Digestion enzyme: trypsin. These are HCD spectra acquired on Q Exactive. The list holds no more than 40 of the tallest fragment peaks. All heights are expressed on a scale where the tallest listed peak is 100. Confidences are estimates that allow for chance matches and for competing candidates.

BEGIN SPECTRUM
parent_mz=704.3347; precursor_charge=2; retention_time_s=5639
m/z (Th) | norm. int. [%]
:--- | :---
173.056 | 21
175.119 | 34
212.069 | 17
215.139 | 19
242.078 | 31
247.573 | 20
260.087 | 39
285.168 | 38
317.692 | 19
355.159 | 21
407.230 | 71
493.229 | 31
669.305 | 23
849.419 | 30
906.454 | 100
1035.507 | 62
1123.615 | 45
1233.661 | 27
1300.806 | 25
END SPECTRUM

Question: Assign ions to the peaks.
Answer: 407.230 = y3 +PYK; 906.454 = y8; 1035.507 = y9 +E; 173.056 = b2 +DG; 260.087 = b3 +S; 242.078 = b3-H2O; 355.159 = b4-H2O

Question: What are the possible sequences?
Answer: DGSLEGVDVEPYK, 0.99

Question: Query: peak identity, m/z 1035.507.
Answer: Assignment for m/z 1035.507: y9, i.e. the last 9 residues (EGVDVEPYK), charge 1+.

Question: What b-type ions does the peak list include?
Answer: b2 and b3.

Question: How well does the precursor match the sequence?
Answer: Calculated m/z 704.3355 implies an error of -1.2 ppm.

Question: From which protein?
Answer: 1-(5-phosphoribosyl)-5-[(5-phosphoribosylamino)methylideneamino] imidazole-4-carboxamide isomerase (hisA, O67328), residues 175 to 187.